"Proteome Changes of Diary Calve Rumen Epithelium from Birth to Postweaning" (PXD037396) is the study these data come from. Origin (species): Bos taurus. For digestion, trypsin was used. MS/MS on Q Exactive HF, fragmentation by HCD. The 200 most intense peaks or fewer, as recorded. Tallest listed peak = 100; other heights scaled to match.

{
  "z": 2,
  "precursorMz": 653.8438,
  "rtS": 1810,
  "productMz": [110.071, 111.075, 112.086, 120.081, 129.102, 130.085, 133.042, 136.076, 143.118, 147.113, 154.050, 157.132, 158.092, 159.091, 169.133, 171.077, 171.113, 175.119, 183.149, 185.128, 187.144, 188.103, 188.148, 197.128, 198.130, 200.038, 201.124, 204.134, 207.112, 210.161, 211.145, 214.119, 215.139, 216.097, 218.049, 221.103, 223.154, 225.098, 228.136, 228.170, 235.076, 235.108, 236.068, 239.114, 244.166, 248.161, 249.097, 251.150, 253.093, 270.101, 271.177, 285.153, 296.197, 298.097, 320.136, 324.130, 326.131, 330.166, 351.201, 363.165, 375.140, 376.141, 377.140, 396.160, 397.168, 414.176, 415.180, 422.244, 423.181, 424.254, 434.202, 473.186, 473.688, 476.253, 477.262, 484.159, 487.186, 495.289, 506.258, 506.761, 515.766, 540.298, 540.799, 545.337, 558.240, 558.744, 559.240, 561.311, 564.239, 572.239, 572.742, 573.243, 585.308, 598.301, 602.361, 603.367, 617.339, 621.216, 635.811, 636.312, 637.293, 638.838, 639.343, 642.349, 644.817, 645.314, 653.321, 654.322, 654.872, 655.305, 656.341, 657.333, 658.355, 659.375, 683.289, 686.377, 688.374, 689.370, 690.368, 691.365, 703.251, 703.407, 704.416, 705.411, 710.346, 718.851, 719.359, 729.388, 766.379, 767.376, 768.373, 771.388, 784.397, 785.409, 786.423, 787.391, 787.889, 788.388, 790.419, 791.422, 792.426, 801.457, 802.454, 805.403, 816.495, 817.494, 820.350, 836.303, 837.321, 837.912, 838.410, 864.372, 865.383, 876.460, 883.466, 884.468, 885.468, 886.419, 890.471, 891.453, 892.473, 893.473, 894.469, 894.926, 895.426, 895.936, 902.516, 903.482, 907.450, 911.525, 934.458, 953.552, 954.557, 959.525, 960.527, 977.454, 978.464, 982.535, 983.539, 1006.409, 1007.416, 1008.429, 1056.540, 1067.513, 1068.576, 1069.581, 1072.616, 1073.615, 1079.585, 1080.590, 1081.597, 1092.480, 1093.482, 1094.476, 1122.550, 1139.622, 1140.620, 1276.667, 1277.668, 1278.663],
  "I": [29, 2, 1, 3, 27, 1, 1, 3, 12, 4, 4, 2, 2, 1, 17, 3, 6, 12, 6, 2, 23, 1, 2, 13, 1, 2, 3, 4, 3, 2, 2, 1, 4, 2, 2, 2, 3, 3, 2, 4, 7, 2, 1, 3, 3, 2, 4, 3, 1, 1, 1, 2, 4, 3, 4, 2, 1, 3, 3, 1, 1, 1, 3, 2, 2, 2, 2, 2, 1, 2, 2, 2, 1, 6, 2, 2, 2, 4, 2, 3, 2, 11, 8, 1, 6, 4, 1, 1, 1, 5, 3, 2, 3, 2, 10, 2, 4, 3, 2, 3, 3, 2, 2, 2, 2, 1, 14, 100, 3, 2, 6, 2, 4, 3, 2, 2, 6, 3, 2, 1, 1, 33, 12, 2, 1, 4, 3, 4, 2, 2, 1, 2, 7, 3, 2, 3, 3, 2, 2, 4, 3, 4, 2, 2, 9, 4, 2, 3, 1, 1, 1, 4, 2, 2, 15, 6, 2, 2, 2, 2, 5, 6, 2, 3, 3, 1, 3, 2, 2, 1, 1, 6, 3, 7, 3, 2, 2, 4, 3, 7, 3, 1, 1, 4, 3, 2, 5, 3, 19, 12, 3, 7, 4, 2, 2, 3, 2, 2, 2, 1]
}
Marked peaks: 175.12 y1 | 617.34 y6 | 688.37 y7 | 801.46 y8 | 902.52 y9 | 959.53 y10 | 1072.62 y11 | 235.08 b2 | 158.09 y1-NH3 | 271.18 y2-NH3 | 171.08 b2-CH4SO | 1068.58 b12-CH4SO | 112.09 R-NH3 immonium | 802.45 y8 M+1 | 960.53 y10 M+1 | 1069.58 b12-CH4SO M+1 | 1073.62 y11 M+1
Candidates:
#1 SM[+15.9949]LGTLAGANSLR (confidence 90%)
Monoisotopic mass: 1305.6711 Da; Mass error: +1.5 ppm; Backbone bonds with an ion: 7 of 12; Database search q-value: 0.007; Observed mass: 1305.673 Da; Order taken from the database: S1-M2, G8-L12